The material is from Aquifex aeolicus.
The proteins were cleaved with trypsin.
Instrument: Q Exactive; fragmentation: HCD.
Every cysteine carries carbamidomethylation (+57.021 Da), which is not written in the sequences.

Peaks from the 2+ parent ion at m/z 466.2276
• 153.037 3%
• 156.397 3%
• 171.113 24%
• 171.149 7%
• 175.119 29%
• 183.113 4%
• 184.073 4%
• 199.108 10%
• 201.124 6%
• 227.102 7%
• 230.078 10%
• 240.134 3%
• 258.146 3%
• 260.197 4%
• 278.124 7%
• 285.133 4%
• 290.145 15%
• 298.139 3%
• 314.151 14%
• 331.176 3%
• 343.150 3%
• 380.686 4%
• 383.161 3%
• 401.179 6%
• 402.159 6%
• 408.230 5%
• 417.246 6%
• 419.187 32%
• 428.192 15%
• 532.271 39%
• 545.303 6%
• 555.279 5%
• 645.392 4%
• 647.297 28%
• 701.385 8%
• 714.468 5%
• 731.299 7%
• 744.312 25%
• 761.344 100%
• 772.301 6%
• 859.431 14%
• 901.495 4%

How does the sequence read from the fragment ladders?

With a charge of 2+, the precursor at m/z 466.2276 amounts to 930.441 Da as a neutral molecule.

Here is the y series, read from the C-terminus and starting from water plus a proton (19.018):
y1 175.119: +156.101 = R
y2 290.145: +115.026 = D
y3 419.187: +129.042 = E
y4 532.271: +113.084 = L/I
y5 647.297: +115.026 = D
y6 761.344: +114.047 = N
What remains between the final y ion and the whole peptide (MH+)? 170.10 = tentatively A + V, or G + L/I, order unknown

Putting the steps together: <170.10>NDLEDR. This is not a full sequence. I and L are not distinguished.

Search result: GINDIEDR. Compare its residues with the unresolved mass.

170.10 = GI (calculated 170.106)
The whole peptide comes to 930.441 Da, against 930.441 measured.

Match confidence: near certain, 99%
Marked peaks: 175.119 is y1, 290.145 is y2, 419.187 is y3, 532.271 is y4, 647.297 is y5, 761.344 is y6, 171.113 is b2, 401.179 is y3-H2O, 402.159 is y3-NH3, 744.312 is y6-NH3, 230.078 is ND internal